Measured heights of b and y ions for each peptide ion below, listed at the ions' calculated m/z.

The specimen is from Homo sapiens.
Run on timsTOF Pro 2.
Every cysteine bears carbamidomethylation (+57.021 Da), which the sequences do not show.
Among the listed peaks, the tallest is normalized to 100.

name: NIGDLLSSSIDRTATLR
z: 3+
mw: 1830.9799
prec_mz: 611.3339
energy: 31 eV
m_z: [603.83, 228.13, 717.44, 359.22, 561.34, 774.42, 802.93, 660.37, 400.18, 716.91]
abundance: [100, 78, 54, 52, 52, 42, 33, 25, 22, 9]
ann: ["y11^2", "b2", "y6", "y6^2", "y5", "y14^2", "y15^2", "y12^2", "b4", "y13^2"]

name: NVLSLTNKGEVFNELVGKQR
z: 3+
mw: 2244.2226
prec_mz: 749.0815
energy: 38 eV
m_z: [700.45, 587.36, 943.53, 214.12, 960.02, 916.50, 752.42, 415.25, 327.20, 488.29, 1016.56, 1302.71, 651.86, 431.27, 414.23, 527.32, 1545.79, 1375.73, 595.34, 829.49, 545.80, 1155.64, 809.44, 1056.57, 1090.60, 628.37, 1189.67, 859.96]
abundance: [100, 84, 84, 77, 73, 69, 59, 58, 52, 49, 48, 48, 43, 40, 34, 30, 29, 28, 27, 27, 25, 25, 24, 16, 16, 13, 13, 12]
ann: ["y6", "y5", "y8", "b2", "y17^2", "y16^2", "y13^2", "y7^2", "b3", "y4", "y18^2", "b12", "b12^2", "y3", "b4", "b5", "b14", "y12", "y10^2", "y7", "y9^2", "b11", "y14^2", "b10", "y9", "b6", "y10", "y15^2"]

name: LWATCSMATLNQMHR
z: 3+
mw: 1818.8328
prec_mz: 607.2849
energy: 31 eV
m_z: [685.32, 921.40, 571.28, 798.40, 594.78, 1022.44, 899.45, 725.32]
abundance: [100, 56, 39, 35, 32, 28, 18, 7]
ann: ["y5", "b8", "y4", "y6", "y10^2", "b9", "y7", "y12^2"]

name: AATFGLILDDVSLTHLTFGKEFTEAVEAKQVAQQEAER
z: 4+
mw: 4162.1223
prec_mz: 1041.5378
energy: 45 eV
m_z: [632.30, 1239.65, 958.51, 244.13, 1489.26, 629.33, 674.39, 448.22, 593.81, 778.90, 1058.52, 1124.56, 787.47, 1248.62, 561.30]
abundance: [100, 68, 60, 48, 45, 44, 40, 38, 32, 27, 26, 26, 15, 15, 12]
ann: ["y5", "b23^2", "b18^2", "b3", "b28^2", "y11^2", "b7", "b5", "y10^2", "y14^2", "y9", "y20^2", "b8", "y22^2", "b6"]

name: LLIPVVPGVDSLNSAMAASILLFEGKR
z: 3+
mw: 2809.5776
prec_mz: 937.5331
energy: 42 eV
m_z: [1088.58, 437.31, 1138.11, 862.51, 227.18, 635.45, 489.28, 1187.64, 360.24, 860.97, 749.43, 1607.86, 975.60, 340.26, 1040.05, 602.86, 1133.67, 1204.70, 1236.17, 1292.71, 1062.63, 1335.75, 536.38, 636.35, 962.00]
abundance: [100, 54, 46, 42, 41, 40, 40, 38, 36, 36, 20, 20, 19, 17, 17, 15, 15, 15, 15, 15, 10, 8, 7, 7, 7]
ann: ["y21^2", "b4", "y22^2", "y7", "b2", "b6", "y4", "y23^2", "y3", "y16^2", "y6", "y15", "y8", "b3", "y20^2", "y11^2", "y10", "y11", "y24^2", "y25^2", "y9", "y12", "b5", "y5", "y18^2"]

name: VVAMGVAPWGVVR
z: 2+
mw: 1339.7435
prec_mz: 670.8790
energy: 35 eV
m_z: [270.18, 373.26, 784.45, 713.41, 725.40, 1142.61, 458.24, 1071.58, 940.54, 1241.68]
abundance: [100, 100, 76, 69, 49, 47, 41, 41, 20, 20]
ann: ["b3", "y3", "y7", "y6", "b8", "y11", "b5", "y10", "y9", "y12"]

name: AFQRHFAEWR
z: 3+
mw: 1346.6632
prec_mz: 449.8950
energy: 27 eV
m_z: [361.20, 565.29, 561.28, 503.27, 708.35, 494.24, 320.67, 347.17, 638.82, 423.21, 640.33, 845.41, 490.24]
abundance: [100, 90, 81, 66, 57, 43, 42, 39, 32, 31, 29, 18, 17]
ann: ["y2", "y8^2", "y4", "b4", "y5", "b8^2", "b5^2", "b3", "y9^2", "y6^2", "b5", "y6", "y3"]

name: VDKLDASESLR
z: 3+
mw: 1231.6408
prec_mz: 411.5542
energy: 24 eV
m_z: [375.24, 571.31, 591.31, 504.28, 777.37, 890.46, 729.38, 567.29, 288.20, 456.28, 473.23, 662.35]
abundance: [100, 97, 60, 52, 45, 42, 38, 35, 32, 32, 31, 15]
ann: ["y3", "b5", "y5", "y4", "y7", "y8", "b7", "y10^2", "y2", "b4", "b9^2", "y6"]

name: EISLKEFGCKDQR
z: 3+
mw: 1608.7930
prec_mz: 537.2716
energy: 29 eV
m_z: [303.18, 706.33, 1039.46, 640.82, 910.42, 584.28, 684.34, 330.17, 763.35, 455.71, 520.23, 418.20, 546.30, 382.18, 700.39, 1167.56, 718.35]
abundance: [100, 98, 97, 89, 89, 82, 77, 76, 69, 56, 56, 52, 48, 47, 47, 40, 35]
ann: ["y2", "y5", "y8", "y10^2", "y7", "y9^2", "y11^2", "b3", "y6", "y7^2", "y8^2", "y3", "y4", "y6^2", "b6", "y9", "b12^2"]

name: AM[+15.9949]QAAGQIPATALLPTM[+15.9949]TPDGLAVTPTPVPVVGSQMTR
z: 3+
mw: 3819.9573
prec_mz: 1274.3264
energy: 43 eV
m_z: [585.82, 1291.17, 1234.63, 1469.78, 1574.34, 784.93, 735.39, 1368.73, 1170.63]
abundance: [100, 84, 78, 57, 49, 43, 41, 24, 20]
ann: ["y11^2", "y25^2", "y24^2", "y14", "y31^2", "y15^2", "y14^2", "y13", "y11"]

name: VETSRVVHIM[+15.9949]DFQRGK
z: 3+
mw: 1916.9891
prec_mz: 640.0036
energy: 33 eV
m_z: [897.42, 845.45, 715.86, 505.76, 908.49, 488.29, 1021.58, 287.15, 511.29, 642.32]
abundance: [100, 90, 69, 64, 59, 51, 47, 29, 14, 13]
ann: ["y7", "y14^2", "b12^2", "y8^2", "b8", "y4", "b9", "b5^2", "b9^2", "b11^2"]

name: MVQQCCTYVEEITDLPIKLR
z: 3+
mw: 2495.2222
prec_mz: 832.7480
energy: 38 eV
m_z: [626.43, 663.89, 359.17, 739.52, 955.59, 529.38, 854.55, 288.20, 313.72, 1133.56, 370.26, 487.23, 1069.53, 1071.41, 534.84, 478.30, 925.49, 1428.56, 807.29, 845.47, 599.36, 1105.02, 1005.51, 1170.47, 713.42, 1588.89, 1068.68, 794.95, 1326.76, 416.30, 427.78, 647.26, 1197.72]
abundance: [100, 85, 54, 54, 54, 51, 51, 49, 47, 46, 41, 41, 40, 36, 33, 32, 31, 31, 27, 25, 24, 23, 22, 20, 20, 16, 11, 10, 9, 8, 8, 8, 8]
ann: ["y5", "y11^2", "b3", "y6", "y8", "y4", "y7", "y2", "y5^2", "y18^2", "y6^2", "b4", "y17^2", "b8", "y9^2", "y8^2", "y15^2", "b11", "b6", "y14^2", "y10^2", "b18^2", "y16^2", "b9", "y12^2", "y13", "y9", "y13^2", "y11", "y3", "y7^2", "b5", "y10"]

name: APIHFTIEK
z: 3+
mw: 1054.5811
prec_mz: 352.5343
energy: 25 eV
m_z: [334.18, 774.41, 389.24, 490.29, 276.16]
abundance: [100, 100, 69, 55, 22]
ann: ["b6^2", "y6", "y3", "y4", "y2"]